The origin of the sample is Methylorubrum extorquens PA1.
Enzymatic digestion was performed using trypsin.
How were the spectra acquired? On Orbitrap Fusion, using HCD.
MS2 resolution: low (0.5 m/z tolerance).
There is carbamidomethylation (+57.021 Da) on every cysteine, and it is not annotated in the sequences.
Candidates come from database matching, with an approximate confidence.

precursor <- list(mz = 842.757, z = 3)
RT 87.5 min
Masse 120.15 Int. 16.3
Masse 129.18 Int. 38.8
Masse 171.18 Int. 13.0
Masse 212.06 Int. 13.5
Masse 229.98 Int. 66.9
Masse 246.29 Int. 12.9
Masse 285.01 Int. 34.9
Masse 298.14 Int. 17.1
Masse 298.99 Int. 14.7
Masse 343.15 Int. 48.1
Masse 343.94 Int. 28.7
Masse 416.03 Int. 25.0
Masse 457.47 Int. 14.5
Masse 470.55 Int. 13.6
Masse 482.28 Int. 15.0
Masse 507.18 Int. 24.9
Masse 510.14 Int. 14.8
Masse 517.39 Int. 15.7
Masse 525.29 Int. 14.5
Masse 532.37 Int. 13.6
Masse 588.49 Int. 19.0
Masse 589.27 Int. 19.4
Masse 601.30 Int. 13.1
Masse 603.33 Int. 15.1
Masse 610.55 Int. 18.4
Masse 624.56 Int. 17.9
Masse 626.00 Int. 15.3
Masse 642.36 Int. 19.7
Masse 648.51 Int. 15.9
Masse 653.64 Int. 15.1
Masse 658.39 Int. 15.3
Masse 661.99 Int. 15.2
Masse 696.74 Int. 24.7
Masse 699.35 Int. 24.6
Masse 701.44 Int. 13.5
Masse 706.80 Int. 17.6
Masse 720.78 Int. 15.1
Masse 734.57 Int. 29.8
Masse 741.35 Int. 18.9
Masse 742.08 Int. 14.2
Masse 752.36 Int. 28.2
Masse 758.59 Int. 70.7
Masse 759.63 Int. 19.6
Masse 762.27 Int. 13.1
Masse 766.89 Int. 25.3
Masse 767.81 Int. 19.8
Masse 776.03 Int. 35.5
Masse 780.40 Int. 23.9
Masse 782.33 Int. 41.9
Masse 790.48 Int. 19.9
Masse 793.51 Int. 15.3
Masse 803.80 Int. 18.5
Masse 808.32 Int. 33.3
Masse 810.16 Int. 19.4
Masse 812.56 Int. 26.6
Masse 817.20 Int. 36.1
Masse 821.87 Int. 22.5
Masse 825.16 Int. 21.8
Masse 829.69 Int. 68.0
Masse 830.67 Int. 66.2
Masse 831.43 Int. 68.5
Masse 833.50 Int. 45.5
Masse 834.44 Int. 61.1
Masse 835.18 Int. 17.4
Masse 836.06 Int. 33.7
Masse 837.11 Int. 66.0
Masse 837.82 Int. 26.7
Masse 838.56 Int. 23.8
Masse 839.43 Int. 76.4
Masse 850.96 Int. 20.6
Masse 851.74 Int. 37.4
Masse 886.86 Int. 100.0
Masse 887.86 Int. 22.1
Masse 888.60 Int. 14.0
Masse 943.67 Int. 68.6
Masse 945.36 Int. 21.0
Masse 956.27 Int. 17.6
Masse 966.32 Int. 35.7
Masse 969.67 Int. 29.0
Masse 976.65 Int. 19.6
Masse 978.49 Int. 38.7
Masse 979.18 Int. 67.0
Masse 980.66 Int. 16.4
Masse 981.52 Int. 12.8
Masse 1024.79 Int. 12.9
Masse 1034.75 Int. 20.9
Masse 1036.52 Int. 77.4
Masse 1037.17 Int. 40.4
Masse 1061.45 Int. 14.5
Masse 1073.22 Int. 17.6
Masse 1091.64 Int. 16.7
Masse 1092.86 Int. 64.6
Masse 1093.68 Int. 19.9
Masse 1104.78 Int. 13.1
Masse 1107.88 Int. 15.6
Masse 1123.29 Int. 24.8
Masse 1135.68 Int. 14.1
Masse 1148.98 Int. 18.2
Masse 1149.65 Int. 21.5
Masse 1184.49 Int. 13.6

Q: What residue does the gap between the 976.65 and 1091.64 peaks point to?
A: Measured gap 114.99 versus residue mass 115.03: a match to aspartate (D).

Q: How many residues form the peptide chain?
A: 25 residues in total.

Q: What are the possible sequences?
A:
1) DNLLDAIAHGDGDKDFAGLATVAAR | 99%

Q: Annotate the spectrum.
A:
246.29: y2
517.39: y5
588.49: y6
701.44: y7
758.59: y8
829.69: y9
976.65: y10
1091.64: y11
610.55: y12(2+)
696.74: y14(2+)
782.33: y16(2+)
850.96: y17(2+)
886.86: y18(2+)
978.49: y20(2+)
1092.86: y22(2+)
229.98: b2
343.15: b3
642.36: b6
482.28: b9(2+)
1135.68: b11
776.03: b15(2+)
812.56: y9-NH3
212.06: b2-H2O
837.11: precursor-H2O(3+)
120.15: F immonium
759.63: y8+i

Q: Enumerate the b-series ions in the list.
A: b2, b3, b6, b9, b11 and b15.

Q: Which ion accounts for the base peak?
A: The annotation at m/z 886.86 is y18(2+), which stands for the last 18 residues (AHGDGDKDFAGLATVAAR), charge 2+.

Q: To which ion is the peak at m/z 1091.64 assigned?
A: The ion y11 gives the peak at m/z 1091.64; it corresponds to the last 11 residues (DFAGLATVAAR), charge 1+.

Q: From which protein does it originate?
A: Putative NAD-binding dehydrogenase, putative 2-hydroxy-3-oxopropionate reductase (TK0001_2611, A0A2N9APH7), residues 260 to 284 (shared; other genes: 1).